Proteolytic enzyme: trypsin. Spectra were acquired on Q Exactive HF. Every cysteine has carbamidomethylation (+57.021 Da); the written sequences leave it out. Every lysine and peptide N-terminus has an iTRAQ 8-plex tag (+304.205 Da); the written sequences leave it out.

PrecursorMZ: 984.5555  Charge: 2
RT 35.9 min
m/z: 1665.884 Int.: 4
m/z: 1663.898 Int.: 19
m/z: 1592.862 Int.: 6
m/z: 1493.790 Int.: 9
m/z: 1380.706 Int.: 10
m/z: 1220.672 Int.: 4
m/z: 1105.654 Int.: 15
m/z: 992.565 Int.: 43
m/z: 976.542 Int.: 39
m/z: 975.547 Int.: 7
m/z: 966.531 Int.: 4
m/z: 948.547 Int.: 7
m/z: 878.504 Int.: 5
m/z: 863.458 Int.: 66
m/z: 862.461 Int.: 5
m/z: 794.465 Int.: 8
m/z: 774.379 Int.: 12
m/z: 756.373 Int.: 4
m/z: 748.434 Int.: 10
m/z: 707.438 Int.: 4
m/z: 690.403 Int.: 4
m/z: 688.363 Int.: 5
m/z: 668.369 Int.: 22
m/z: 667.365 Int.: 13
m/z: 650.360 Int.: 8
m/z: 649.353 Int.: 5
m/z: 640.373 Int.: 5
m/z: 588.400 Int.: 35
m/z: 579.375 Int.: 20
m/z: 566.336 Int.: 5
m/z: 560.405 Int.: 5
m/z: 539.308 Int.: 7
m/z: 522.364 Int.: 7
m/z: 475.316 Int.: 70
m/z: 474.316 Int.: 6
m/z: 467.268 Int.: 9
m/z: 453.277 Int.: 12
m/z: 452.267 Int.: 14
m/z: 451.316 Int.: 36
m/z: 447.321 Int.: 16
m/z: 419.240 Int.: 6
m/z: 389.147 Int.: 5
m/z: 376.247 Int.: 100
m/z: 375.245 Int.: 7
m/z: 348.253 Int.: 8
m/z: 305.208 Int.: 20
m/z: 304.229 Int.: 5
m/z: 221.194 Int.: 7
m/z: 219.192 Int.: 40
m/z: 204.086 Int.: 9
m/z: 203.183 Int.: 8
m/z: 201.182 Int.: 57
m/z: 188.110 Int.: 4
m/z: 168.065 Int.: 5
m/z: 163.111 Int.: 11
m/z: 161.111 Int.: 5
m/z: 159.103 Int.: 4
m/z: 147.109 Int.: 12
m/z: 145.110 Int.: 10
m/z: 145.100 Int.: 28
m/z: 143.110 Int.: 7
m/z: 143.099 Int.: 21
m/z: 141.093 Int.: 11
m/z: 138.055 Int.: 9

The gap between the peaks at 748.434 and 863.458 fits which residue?
The separation is 115.024, consistent with aspartate (D) at residue mass 115.027.

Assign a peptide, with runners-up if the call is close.
AVICDLPTSQGAK
Estimated confidence: 99%

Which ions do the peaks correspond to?
b1 (376.247), b2 (475.316), b5 (863.458), y7 (992.565), b6 (976.542), y1 (451.316), b3 (588.400), y3 (579.375), a2 (447.321), y8 (1105.654), b4 (748.434), y10 (1380.706), y11 (1493.790), y5 (794.465), a1 (348.253), a6 (948.547), p-H2O 2+ (975.547), y12 (1592.862), a3 (560.405), ICD internal (389.147), y9 (1220.672), y4 (707.438), y4-NH3 (690.403)

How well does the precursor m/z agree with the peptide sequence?
The m/z should be 984.5558 in theory, so the error is -0.3 ppm.

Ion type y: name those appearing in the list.
y1, y3, y4, y5, y7, y8, y9, y10, y11 and y12.

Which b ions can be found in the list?
b1, b2, b3, b4, b5 and b6.